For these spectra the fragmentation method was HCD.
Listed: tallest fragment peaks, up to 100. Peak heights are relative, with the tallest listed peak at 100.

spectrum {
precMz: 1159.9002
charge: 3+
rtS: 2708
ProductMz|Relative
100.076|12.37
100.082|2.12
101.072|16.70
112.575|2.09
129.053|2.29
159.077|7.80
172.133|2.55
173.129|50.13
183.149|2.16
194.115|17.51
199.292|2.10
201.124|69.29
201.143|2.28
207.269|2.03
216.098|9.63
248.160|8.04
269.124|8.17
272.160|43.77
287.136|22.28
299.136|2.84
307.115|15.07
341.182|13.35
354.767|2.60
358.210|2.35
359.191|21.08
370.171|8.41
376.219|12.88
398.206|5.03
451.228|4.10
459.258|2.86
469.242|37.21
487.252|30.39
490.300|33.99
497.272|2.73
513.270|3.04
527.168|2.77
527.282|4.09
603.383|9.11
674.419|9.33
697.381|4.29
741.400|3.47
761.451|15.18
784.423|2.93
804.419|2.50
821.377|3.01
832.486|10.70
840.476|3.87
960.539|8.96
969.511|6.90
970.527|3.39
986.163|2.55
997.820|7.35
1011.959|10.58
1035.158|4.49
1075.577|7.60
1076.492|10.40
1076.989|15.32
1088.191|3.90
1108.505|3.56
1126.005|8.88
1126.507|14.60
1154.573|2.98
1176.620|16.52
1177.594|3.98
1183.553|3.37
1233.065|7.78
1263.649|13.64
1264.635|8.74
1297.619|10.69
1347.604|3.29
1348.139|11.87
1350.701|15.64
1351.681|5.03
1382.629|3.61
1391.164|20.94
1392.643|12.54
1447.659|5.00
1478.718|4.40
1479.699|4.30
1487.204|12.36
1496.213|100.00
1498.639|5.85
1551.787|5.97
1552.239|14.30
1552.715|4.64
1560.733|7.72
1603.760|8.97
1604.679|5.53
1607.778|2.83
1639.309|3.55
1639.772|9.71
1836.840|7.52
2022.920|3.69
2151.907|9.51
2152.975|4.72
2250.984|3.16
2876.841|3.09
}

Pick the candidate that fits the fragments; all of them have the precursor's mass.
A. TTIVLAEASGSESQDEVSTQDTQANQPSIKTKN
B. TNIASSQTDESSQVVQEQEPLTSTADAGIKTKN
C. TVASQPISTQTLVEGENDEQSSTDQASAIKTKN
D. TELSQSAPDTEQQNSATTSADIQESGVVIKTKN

Answer: C

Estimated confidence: very strong, 99%
Annotation: y28(2+) = 1496.213; b2 = 201.124; a2 = 173.129; b3 = 272.160; b5-H2O = 469.242; y4 = 490.300; b5 = 487.252; int. ASQ = 287.136; b4 = 359.191; y26(2+) = 1391.164; imm(Q) = 101.072; y11 = 1176.620; y13 = 1350.701; y20(2+) isotope = 1076.989; y7 = 761.451; y21(2+) isotope = 1126.507; y12 = 1263.649; b4-H2O = 341.182; y28-H2O(2+) = 1487.204; y8 = 832.486; y19(2+) = 1011.959; y20(2+) = 1076.492; int. SQ = 216.098; y6 = 674.419; y5 = 603.383; y30(2+) = 1603.760; y9 = 960.539; y21(2+) = 1126.005; int. ASQ-H2O = 269.124; int. AS = 159.077; y23(2+) = 1233.065; y10 = 1075.577; y17 = 1836.840; y14 = 1478.718; b7 = 697.381; int. PISTQ = 527.282; y19 = 2022.920; y26-NH3(2+) = 1382.629; y31(2+) = 1639.309; b8 = 784.423; a5 = 459.258; y15 = 1607.778